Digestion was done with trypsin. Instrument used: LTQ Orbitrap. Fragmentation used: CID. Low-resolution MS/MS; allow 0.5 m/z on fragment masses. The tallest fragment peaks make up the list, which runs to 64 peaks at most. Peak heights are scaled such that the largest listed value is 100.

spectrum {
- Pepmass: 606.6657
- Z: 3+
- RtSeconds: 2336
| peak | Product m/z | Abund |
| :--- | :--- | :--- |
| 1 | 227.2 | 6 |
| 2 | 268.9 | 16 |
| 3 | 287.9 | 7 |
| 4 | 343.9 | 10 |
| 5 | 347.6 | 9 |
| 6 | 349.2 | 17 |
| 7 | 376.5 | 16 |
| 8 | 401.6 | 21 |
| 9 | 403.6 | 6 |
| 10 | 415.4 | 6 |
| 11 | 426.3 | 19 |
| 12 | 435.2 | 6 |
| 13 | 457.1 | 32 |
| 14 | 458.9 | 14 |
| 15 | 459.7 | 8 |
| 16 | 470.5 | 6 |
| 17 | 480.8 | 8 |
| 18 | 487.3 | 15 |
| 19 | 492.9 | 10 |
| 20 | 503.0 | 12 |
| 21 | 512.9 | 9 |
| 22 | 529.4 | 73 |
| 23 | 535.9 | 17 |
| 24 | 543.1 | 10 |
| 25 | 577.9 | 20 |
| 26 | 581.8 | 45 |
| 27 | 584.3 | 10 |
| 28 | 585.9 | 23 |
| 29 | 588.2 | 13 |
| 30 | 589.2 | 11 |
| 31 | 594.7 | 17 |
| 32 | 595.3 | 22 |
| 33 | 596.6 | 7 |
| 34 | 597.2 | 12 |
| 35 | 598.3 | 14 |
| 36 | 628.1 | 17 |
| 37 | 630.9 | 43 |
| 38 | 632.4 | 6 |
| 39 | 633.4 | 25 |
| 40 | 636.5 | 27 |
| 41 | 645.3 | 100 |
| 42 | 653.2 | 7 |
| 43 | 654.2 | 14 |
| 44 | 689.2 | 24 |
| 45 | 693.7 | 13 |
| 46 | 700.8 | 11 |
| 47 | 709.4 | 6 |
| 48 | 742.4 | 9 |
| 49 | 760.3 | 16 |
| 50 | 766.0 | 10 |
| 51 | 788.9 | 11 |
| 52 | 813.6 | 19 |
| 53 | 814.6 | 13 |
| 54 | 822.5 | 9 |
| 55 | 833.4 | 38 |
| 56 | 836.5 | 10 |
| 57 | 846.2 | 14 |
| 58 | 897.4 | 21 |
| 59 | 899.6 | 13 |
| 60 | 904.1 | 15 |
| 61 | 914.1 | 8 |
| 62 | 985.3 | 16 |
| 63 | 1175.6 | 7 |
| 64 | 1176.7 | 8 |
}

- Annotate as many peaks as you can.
  529.4 → y5
742.4 → y7
985.3 → y10
788.9 → y15^2
470.5 → b4
633.4 → b5
833.4 → b7
645.3 → b12^2
709.4 → b14^2
766.0 → b15^2
822.5 → b16^2
636.5 → b12-H2O^2
813.6 → b16-H2O^2

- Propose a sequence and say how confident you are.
  KLLDYAEAGDNVGALLR
Confidence: almost certain, 99%